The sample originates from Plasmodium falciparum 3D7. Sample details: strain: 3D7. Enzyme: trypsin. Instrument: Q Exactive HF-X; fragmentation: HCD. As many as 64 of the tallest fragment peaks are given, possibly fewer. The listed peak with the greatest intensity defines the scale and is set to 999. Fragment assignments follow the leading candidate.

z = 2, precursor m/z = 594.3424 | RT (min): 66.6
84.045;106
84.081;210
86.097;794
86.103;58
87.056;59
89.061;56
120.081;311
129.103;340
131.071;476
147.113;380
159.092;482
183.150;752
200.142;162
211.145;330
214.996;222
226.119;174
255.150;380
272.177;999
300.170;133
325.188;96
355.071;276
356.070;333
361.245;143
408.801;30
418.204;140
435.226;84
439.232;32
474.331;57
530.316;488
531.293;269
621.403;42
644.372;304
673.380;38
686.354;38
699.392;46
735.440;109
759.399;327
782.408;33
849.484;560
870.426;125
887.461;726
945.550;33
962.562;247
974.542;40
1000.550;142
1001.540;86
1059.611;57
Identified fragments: 147.113 [y1 +K]; 361.245 [y3 +TL]; 474.331 [y4 +L]; 621.403 [y5 +F]; 735.440 [y6 +N]; 849.484 [y7 +N]; 962.562 [y8 +L]; 1059.611 [y9 +P]; 530.316 [y9(2+)]; 226.119 [b3 +GAP]; 129.103 [y1-H2O]; 945.550 [y8-NH3]; 325.188 [PLN internal]; 439.232 [PLNN internal]; 84.081 [Imm-K-NH3]; 86.097 [Imm-L/I]; 87.056 [Imm-N]; 120.081 [Imm-F]
Call: GAPLNNFLTLK
Confidence in the match: 99%
Competing matches: none in contention
Mods: none; Elemental formula: C55H90N14O15; Error: -0.6 ppm; Share of listed intensity explained: 36%; Cleavages seen: 8 of 10; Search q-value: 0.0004; Protein: Ubiquitin-like domain-containing protein (PF3D7_0819600, Q8IB31); Residues: 159-169; Precursor neutral mass: 1186.670 Da; Order taken from the database: G1-A2, T9-L10
Another precursor seems to contribute: WIQDILNER (2+), giving 300.170 [b2]; 418.204 [y3]; 531.293 [y4]; 644.372 [y5]; 759.399 [y6]; 887.461 [y7]; 1000.550 [y8]